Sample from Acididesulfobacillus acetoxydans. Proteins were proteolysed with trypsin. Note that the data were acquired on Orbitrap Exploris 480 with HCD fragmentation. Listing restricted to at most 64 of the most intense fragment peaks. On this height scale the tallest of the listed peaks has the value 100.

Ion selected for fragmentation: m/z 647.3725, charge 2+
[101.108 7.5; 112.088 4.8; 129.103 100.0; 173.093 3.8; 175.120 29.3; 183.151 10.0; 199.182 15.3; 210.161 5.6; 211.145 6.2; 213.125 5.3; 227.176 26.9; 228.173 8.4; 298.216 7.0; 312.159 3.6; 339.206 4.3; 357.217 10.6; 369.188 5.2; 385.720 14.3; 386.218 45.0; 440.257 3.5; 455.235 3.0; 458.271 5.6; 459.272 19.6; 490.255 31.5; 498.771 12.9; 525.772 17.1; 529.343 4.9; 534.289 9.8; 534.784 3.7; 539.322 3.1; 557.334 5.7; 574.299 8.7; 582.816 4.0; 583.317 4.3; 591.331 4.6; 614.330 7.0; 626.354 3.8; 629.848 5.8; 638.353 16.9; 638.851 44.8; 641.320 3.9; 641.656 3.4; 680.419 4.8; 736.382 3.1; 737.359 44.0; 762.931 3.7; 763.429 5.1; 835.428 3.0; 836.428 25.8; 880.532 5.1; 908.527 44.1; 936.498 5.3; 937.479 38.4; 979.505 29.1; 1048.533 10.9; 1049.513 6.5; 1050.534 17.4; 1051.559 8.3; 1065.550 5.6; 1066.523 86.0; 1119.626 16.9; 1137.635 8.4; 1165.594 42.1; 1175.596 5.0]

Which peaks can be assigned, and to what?
y1 +R 175.12, y3 +PN 386.22, y5 +VE 614.33, y6++ +R 385.72, y8++ +PE 498.77, y9++ +A 534.29, b2 +LL 227.18, b3 +A 298.22, b6 +PER 680.42, b8 +VE 908.53, b10 +PN 1119.63, y3-NH3 369.19, y8-NH3 979.51, y8-NH3++ 490.26, y9-NH3 1050.53, y9-NH3++ 525.77, a2 199.18, a8 880.53, p-H2O++ 638.35, p-NH3++ 638.85, R-NH3 immonium 112.09

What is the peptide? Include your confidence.
#1 LLAPERVEPNR | secure, 99%
Another precursor seems to contribute: KVETVYDNVAR (2+), giving b2 228.17, b3 357.22, y4 459.27, b5 557.33, y5 574.30, y6 737.36, b7 835.43, y7 836.43, y8 937.48, b9 1048.53, y9 1066.52, y10 1165.59